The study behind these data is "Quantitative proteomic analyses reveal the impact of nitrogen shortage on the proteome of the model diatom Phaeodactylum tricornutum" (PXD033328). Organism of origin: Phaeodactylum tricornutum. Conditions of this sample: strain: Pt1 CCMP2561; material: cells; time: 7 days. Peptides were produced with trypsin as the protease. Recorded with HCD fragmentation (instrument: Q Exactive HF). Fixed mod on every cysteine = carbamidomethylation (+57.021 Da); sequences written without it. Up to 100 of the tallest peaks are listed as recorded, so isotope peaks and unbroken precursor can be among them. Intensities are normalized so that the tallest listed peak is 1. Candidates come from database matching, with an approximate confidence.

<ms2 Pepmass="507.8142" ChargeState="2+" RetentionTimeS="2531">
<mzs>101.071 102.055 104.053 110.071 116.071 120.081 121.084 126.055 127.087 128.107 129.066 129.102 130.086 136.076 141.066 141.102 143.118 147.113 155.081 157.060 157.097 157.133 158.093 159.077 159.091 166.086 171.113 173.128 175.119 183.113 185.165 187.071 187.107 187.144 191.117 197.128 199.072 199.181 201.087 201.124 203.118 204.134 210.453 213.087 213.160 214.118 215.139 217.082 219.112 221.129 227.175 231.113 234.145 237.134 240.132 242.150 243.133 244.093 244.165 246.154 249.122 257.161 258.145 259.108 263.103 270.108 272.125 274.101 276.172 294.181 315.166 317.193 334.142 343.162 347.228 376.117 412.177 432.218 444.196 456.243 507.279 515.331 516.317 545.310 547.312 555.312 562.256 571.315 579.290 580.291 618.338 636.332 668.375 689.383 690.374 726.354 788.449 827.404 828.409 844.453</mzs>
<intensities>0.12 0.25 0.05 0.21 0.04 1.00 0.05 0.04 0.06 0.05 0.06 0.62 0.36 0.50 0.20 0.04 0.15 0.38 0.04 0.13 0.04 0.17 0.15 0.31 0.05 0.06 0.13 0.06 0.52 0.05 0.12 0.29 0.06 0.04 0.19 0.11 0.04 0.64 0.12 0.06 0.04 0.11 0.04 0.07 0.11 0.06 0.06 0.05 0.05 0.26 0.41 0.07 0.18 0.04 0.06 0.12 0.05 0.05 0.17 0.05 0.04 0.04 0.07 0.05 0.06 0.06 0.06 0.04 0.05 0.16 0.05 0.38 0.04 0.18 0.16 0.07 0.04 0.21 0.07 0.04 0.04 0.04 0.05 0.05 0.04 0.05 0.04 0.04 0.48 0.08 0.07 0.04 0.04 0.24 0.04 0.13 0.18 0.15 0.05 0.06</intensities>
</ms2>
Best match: LLVAAAEISK
ID confidence: high, 99%
Modified residues: none
Calculated monoisotopic mass: 1013.6121 Da
Precursor error: +1.7 ppm
Matched intensity: 26%
Cleavages seen: 6 of 9
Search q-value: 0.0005
Taxon: Phaeodactylum tricornutum
Measured neutral mass: 1013.614 Da
Order not fixed by the main ion series: A6-E7
Peak labels: 102.055 [imm(E)] | 129.102 [y_1-H2O] | 130.086 [y_1-NH3] | 147.113 [y_1] | 199.181 [a_2] | 227.175 [b_2] | 234.145 [y_2] | 347.228 [y_3] | 547.312 [y_5] | 689.383 [y_7] | 788.449 [y_8]